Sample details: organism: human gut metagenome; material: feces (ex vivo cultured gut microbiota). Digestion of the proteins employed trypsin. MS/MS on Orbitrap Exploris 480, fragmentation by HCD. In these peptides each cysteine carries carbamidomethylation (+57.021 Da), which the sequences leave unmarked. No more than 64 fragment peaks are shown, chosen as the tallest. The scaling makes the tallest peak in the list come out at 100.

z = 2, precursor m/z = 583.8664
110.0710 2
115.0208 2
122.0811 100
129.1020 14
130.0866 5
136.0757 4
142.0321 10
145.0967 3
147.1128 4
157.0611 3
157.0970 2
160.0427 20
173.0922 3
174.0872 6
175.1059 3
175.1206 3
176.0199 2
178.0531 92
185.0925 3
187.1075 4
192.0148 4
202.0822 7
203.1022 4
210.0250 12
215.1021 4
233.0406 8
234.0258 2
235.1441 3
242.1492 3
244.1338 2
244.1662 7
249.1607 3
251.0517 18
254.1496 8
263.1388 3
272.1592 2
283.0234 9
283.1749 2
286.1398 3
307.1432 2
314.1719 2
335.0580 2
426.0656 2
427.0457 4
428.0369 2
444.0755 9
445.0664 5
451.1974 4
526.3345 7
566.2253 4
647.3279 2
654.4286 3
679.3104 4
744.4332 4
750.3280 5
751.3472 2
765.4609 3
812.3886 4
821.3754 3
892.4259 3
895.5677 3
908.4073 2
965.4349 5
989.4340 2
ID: ATVLQKPGKPK
Conf.: 90%
Alternative assignments: -
Mods: none
Calculated monoisotopic mass: 1165.7183 Da
Bond coverage: 6 of 10
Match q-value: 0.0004
Order not fixed by the main ion series: A1-T2, L4-Q5, P7-K9
Annotated peaks: [(147.1128, "y1"), (244.1662, "y2"), (526.3345, "y5"), (654.4286, "y6"), (895.5677, "y8"), (173.0922, "b2"), (272.1592, "b3"), (129.1020, "y1-H2O"), (130.0866, "y1-NH3"), (765.4609, "y7-NH3"), (254.1496, "b3-H2O"), (145.0967, "a2")]